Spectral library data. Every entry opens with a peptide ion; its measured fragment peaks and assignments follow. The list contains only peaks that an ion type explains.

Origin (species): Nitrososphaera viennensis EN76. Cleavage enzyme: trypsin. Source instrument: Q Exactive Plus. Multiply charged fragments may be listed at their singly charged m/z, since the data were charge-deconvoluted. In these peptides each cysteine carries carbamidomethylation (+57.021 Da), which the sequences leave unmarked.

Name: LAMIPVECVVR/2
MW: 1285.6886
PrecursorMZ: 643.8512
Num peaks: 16
104.053 26 Imm-M
157.134 6 a2
169.134 4 internal PV-28
175.119 3 y1
185.128 28 b2
197.129 2 internal PV
316.169 30 b3
401.258 5 a4
429.252 1 b4
486.202 1 internal PVEC
533.287 3 y4
662.329 4 y5
761.392 3 y6
858.450 100 y7
971.529 4 y8
1102.566 3 y9
Match probability: 99%

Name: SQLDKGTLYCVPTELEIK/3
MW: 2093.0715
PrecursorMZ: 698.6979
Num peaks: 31
147.113 4 y1
181.097 5 internal PT-18
199.108 3 internal PT
216.098 20 b2
243.135 1 internal EL
260.196 7 y2
310.139 4 internal PTE-18
324.102 2 internal YC
328.150 6 internal PTE
329.183 2 b3
371.229 1 y3-18
389.241 2 y3
422.232 1 b8^2
441.236 9 internal PTEL
444.206 1 b4
502.324 6 y4
570.278 19 internal PTELE
631.365 3 y5
683.366 6 internal PTELEI
712.363 2 b7-18
723.349 3 b13-18^2
730.369 2 b7
732.418 9 y6
811.461 2 y7-18
829.467 100 y7
843.461 9 b8
928.539 9 y8
1006.516 11 b9
1088.573 5 y9
1166.547 4 b10
1834.858 10 b16
Match probability: 99%